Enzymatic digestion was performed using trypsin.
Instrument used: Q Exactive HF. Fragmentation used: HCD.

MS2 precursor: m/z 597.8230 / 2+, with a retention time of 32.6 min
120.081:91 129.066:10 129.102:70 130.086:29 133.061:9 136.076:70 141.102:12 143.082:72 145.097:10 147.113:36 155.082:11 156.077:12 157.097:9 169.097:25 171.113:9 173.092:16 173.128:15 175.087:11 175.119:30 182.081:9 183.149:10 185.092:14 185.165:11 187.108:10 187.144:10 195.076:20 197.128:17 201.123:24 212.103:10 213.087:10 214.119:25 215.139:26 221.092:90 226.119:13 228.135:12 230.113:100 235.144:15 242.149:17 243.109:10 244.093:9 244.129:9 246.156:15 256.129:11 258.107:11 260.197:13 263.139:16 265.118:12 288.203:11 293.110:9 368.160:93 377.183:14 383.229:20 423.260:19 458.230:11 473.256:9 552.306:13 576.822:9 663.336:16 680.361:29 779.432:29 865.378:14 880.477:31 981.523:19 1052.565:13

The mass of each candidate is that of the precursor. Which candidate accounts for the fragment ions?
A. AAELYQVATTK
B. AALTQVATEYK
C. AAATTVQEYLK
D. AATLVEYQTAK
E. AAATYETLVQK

Option: C; peptide: AAATTVQEYLK. Matched b and y ions stand at 3 for A, 3 for B, 11 for C, 4 for D and 6 for E.

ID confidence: 99%
Peak assignments: 129.10 = y1-H2O | 130.09 = y1-NH3 | 136.08 = immonium Y | 143.08 = b2 | 147.11 = y1 | 214.12 = b3 | 226.12 = int. AAT-H2O | 244.13 = int. AAT | 260.20 = y2 | 423.26 = y3 | 552.31 = y4 | 663.34 = y5-NH3 | 680.36 = y5 | 779.43 = y6 | 880.48 = y7 | 981.52 = y8 | 1052.57 = y9